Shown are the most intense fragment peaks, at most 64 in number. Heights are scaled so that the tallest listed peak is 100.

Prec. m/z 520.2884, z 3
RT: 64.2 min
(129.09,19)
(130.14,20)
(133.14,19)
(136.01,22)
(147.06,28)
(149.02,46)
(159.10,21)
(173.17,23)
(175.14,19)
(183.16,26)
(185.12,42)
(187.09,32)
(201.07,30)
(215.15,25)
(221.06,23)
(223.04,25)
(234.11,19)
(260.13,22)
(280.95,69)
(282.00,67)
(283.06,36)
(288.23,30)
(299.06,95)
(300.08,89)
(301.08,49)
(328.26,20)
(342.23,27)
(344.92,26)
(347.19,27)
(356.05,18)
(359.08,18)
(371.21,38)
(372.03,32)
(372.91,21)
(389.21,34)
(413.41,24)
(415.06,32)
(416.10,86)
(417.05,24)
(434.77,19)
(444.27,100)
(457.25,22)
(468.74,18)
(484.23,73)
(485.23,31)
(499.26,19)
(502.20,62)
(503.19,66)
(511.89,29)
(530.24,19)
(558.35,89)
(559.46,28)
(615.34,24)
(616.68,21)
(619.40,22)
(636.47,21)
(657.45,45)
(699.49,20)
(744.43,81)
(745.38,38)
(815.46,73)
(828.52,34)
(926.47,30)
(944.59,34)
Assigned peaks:
m/z 129.09: y1-H2O
m/z 130.14: y1-NH3
m/z 147.06: y1 or a1
m/z 234.11: y2
m/z 260.13: a2
m/z 288.23: b2
m/z 347.19: y3
m/z 371.21: b3-H2O
m/z 389.21: b3
m/z 444.27: y4
m/z 502.20: b4
m/z 558.35: y5
m/z 559.46: y5 13C
m/z 615.34: b5
m/z 636.47: y12++
m/z 657.45: y6
m/z 744.43: y7 or b6
m/z 815.46: y8 or b7
m/z 944.59: y9
Top candidate: C[Propionamide]LTIIEASVNPISK
Match confidence: 75%

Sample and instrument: The sample material stems from Homo sapiens. Experimental condition: strain: HEK293T; material: cells; treatment: biotin; extract: streptavidin pull-down of biotinylated proteins. Protein cleavage by trypsin. MS instrument: Orbitrap Fusion | fragmentation: HCD. Fragment m/z values are accurate only to about 0.5.